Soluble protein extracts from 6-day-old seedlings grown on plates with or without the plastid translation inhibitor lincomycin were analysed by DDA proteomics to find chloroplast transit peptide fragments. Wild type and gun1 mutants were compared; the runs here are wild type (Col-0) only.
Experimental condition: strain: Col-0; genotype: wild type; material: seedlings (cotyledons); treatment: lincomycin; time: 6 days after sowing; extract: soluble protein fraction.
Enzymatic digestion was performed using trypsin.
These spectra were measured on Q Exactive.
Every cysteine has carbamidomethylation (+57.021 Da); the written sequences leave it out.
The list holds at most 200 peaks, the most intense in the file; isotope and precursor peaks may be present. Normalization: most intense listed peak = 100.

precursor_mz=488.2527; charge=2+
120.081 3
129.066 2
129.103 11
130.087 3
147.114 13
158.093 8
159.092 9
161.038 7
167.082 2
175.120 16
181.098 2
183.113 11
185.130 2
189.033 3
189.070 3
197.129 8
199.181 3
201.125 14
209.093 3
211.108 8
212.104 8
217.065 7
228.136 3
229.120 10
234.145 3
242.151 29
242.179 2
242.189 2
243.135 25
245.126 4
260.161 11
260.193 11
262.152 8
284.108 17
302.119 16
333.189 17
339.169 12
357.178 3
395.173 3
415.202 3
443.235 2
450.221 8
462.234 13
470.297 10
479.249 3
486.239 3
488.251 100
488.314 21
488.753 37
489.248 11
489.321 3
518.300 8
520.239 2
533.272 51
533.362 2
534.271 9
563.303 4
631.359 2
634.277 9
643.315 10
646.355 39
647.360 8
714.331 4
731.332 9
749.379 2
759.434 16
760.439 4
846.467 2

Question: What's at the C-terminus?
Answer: Arginine, R.

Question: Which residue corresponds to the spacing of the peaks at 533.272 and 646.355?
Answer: Gap of 113.083 observed, consistent with residue mass 113.084 for leucine or isoleucine (L/I).

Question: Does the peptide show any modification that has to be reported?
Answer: Yes, this peptide has oxidation on M1 and dehydration on S2.

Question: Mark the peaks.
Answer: 175.120 = y_1; 262.152 = y_2; 333.189 = y_3; 462.234 = y_4; 533.272 = y_5; 646.355 = y_6; 759.434 = y_7; 217.065 = b_2; 443.235 = b_4; 643.315 = b_6; 158.093 = y_1-NH3; 245.126 = y_2-NH3; 189.070 = a_2; 479.249 = parent-H2O^2+; 488.251 = parent^2+; 488.753 = parent^2+ isotope; 534.271 = y_5 isotope; 647.360 = y_6 isotope; 760.439 = y_7 isotope

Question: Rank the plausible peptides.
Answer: {"M(ox)S(-h2o)LLAEASR": 0.90}